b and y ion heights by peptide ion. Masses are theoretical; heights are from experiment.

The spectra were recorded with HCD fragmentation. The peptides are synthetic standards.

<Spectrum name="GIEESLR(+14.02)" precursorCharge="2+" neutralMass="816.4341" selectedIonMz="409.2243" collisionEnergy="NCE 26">
<moz>171.113 189.135 300.155 302.219 389.251 518.293 629.314 647.336</moz>
<relInt>220 110 20 50 210 280 110 1000</relInt>
<annotation>"b2" "y1" "b3" "y2" "y3" "y4" "b6" "y5"</annotation>
</Spectrum>

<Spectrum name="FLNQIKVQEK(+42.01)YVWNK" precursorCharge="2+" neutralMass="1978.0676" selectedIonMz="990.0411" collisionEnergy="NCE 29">
<moz>147.113 261.156 375.203 447.235 503.261 546.303 616.345 635.861 682.372 709.367 717.393 744.440 802.943 843.509 859.967 879.472 916.988 971.567 1008.515 1100.610 1136.573 1235.642 1270.715 1363.737 1433.779 1476.821 1532.847 1718.927</moz>
<relInt>100 860 220 1000 650 360 340 170 70 170 180 60 70 420 570 180 70 170 150 70 390 480 260 760 100 260 310 70</relInt>
<annotation>"y1" "y2" "b3" "y3" "b4" "y4" "b5" "b10(2+)" "y10(2+)" "y5" "b11(2+)" "b6" "y12(2+)" "b7" "y13(2+)" "y6" "b14(2+)" "b8" "y7" "b9" "y8" "y9" "b10" "y10" "b11" "y11" "b12" "y13"</annotation>
</Spectrum>

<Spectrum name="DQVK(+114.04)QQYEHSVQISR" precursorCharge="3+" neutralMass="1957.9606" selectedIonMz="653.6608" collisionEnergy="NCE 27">
<moz>175.119 244.093 262.151 343.161 375.235 413.730 478.251 503.294 559.783 585.299 602.362 623.812 635.794 687.842 689.394 713.358 808.911 826.453 841.416 858.445 955.496 1118.559 1133.522 1246.617 1374.676</moz>
<relInt>30 710 40 120 40 130 40 100 130 50 80 140 20 350 200 20 1000 140 30 740 60 50 10 40 20</relInt>
<annotation>"y1" "b2" "y2" "b3" "y3" "y7(2+)" "y8(2+)" "y4" "y9(2+)" "b4" "y5" "y10(2+)" "b9(2+)" "y11(2+)" "y6" "b5" "y12(2+)" "y7" "b6" "y13(2+)" "y8" "y9" "b8" "y10" "y11"</annotation>
</Spectrum>

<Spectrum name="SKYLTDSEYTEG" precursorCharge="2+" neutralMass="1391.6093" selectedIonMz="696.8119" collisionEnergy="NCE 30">
<moz>205.082 216.134 306.130 462.719 469.193 544.251 593.329 594.775 708.356 795.388 924.431 1087.494 1188.542</moz>
<relInt>438 167 708 167 146 83 396 208 458 146 1000 417 208</relInt>
<annotation>"y2" "b2" "y3" "b8(2+)" "y4" "b9(2+)" "b5" "b10(2+)" "b6" "b7" "b8" "b9" "b10"</annotation>
</Spectrum>

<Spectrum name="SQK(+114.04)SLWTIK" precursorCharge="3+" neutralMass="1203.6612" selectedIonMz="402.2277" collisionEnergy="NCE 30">
<moz>147.113 216.098 229.622 260.197 274.166 361.245 458.236 495.293 545.268 547.324 658.352 660.408 747.440</moz>
<relInt>770 500 70 360 40 610 60 40 80 1000 60 150 280</relInt>
<annotation>"y1" "b2" "b3(2+)" "y2" "y4(2+)" "y3" "b3" "y7(2+)" "b4" "y4" "b5" "y5" "y6"</annotation>
</Spectrum>

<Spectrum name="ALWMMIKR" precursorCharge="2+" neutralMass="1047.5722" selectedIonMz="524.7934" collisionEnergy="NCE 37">
<moz>175.119 185.128 303.214 339.693 371.208 416.298 432.733 489.275 502.248 547.338 678.379 864.458 977.542</moz>
<relInt>340 120 70 30 100 140 140 30 20 640 1000 790 20</relInt>
<annotation>"y1" "b2" "y2" "y5(2+)" "b3" "y3" "y6(2+)" "y7(2+)" "b4" "y4" "y5" "y6" "y7"</annotation>
</Spectrum>

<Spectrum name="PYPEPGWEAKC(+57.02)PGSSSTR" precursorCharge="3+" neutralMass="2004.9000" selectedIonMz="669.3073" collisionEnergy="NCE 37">
<moz>175.119 261.123 276.167 346.172 358.176 363.199 426.187 450.231 487.219 490.235 525.753 537.263 590.275 594.284 641.293 683.314 691.337 711.825 760.352 824.873 851.368 873.399 954.931 979.463 1050.500 1179.542 1365.622 1422.643 1519.696</moz>
<relInt>80 230 20 70 10 30 40 50 20 20 20 60 20 130 10 60 1000 100 520 10 550 40 10 230 280 170 30 40 80</relInt>
<annotation>"y1" "b2" "y2" "y7(2+)" "b3" "y3" "y8(2+)" "y4" "b4" "y9(2+)" "y10(2+)" "y5" "y11(2+)" "y6" "b6" "y12(2+)" "y7" "y13(2+)" "y14(2+)" "y15(2+)" "y8" "y16(2+)" "y17(2+)" "y9" "y10" "y11" "y12" "y13" "y14"</annotation>
</Spectrum>

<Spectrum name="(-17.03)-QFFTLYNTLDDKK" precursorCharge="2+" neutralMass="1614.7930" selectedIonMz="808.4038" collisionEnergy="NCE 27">
<moz>147.113 259.108 275.208 390.235 406.176 498.753 505.262 507.224 555.295 605.819 618.346 620.308 679.354 719.393 783.371 833.436 897.414 996.500 998.462 1109.584 1210.631 1357.700</moz>
<relInt>80 10 260 140 210 50 160 650 120 280 80 230 190 170 90 520 10 1000 70 310 160 10</relInt>
<annotation>"y1" "b2" "y2" "y3" "b3" "y8(2+)" "y4" "b4" "y9(2+)" "y10(2+)" "y5" "b5" "y11(2+)" "y6" "b6" "y7" "b7" "y8" "b8" "y9" "y10" "y11"</annotation>
</Spectrum>

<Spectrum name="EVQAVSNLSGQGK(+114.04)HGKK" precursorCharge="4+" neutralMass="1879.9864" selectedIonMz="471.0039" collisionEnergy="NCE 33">
<moz>147.113 229.118 275.208 332.229 347.525 357.177 384.727 385.219 428.214 448.757 469.288 477.267 517.262 520.783 527.282 577.325 614.314 634.347 677.863 711.426 727.397 728.357 762.916 768.448 896.506 953.528 1040.560</moz>
<relInt>100 50 40 90 20 170 40 20 210 60 120 430 20 1000 80 250 30 120 330 20 20 30 10 140 20 60 70</relInt>
<annotation>"y1" "b2" "y2" "y3" "y9(3+)" "b3" "y6(2+)" "y10(3+)" "b4" "y7(2+)" "y4" "y8(2+)" "b14(3+)" "y9(2+)" "b5" "y10(2+)" "b6" "y11(2+)" "y12(2+)" "y5" "y13(2+)" "b7" "y14(2+)" "y6" "y7" "y8" "y9"</annotation>
</Spectrum>

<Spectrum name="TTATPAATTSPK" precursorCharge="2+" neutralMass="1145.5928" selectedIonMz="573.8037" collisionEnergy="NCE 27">
<moz>203.103 244.166 274.140 331.198 375.187 386.714 432.245 437.237 533.293 543.277 604.330 675.367 772.420 873.468 944.505</moz>
<relInt>210 20 80 20 200 180 10 60 20 50 20 40 1000 210 440</relInt>
<annotation>"b2" "y2" "b3" "y3" "b4" "y8(2+)" "y4" "y9(2+)" "y5" "b6" "y6" "y7" "y8" "y9" "y10"</annotation>
</Spectrum>

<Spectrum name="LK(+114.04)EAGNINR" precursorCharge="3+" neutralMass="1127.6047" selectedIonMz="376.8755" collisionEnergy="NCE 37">
<moz>175.119 289.162 387.199 402.246 516.289 573.310 644.347 773.390</moz>
<relInt>1000 620 230 330 110 230 200 210</relInt>
<annotation>"y1" "y2" "y7(2+)" "y3" "y4" "y5" "y6" "y7"</annotation>
</Spectrum>

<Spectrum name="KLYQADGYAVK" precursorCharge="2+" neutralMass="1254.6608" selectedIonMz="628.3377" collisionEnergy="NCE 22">
<moz>147.113 242.186 246.181 317.218 405.250 505.751 507.748 533.308 537.303 555.285 564.290 604.345 652.330 719.372 723.367 776.394 851.426 939.457 1010.494 1014.489 1109.563 1127.573</moz>
<relInt>417 292 188 94 156 115 73 62 427 73 31 83 146 344 344 21 313 135 417 1000 417 729</relInt>
<annotation>"y1" "b2" "y2" "y3" "b3" "b9(2+)" "y9(2+)" "b4" "y5" "b10(2+)" "y10(2+)" "b5" "y6" "b6" "y7" "b7" "y8" "b8" "b9" "y9" "b10" "y10"</annotation>
</Spectrum>

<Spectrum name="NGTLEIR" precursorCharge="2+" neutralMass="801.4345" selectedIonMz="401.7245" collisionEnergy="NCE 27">
<moz>172.072 175.119 265.668 273.119 288.203 316.192 417.246 530.330 631.377 688.399</moz>
<relInt>180 340 140 110 340 20 830 1000 340 330</relInt>
<annotation>"b2" "y1" "y4(2+)" "b3" "y2" "y5(2+)" "y3" "y4" "y5" "y6"</annotation>
</Spectrum>